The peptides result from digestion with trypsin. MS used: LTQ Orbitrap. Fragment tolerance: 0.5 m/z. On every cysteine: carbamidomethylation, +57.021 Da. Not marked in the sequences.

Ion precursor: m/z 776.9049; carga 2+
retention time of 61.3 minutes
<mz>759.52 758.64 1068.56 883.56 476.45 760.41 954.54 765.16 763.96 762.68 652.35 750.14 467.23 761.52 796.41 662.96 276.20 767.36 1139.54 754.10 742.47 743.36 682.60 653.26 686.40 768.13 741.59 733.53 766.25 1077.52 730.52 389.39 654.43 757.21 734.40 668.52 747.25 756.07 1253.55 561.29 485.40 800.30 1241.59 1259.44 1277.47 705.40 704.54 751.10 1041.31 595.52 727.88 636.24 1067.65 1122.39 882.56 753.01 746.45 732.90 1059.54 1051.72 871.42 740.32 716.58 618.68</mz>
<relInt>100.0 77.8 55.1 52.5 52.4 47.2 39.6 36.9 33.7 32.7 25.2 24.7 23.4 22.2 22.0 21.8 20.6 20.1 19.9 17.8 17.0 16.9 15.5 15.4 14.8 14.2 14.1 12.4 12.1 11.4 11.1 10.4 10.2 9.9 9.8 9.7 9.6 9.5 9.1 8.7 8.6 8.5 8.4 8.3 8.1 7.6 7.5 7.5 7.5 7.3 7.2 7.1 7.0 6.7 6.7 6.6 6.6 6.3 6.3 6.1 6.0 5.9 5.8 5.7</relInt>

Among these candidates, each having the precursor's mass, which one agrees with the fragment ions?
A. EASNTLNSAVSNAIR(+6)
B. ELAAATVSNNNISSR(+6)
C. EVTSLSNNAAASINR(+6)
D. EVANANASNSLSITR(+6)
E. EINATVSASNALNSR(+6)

(D)
Matching the b and y ions to the spectrum gives 2 for A, 1 for B, 1 for C, 12 for D and 1 for E.

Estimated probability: 0.99
Peaks accounted for: 467.23 (b5-H2O+); 485.40 (b5+); 595.52 (y5+); 652.35 (b7-H2O+); 662.96 (y13++); 682.60 (y6+); 740.32 (b8-NH3+); 757.21 (b8+); 796.41 (y7+); 871.42 (b9+); 883.56 (y8+); 954.54 (y9+); 1051.72 (y10-NH3+); 1068.56 (y10+); 1139.54 (y11+); 1253.55 (y12+)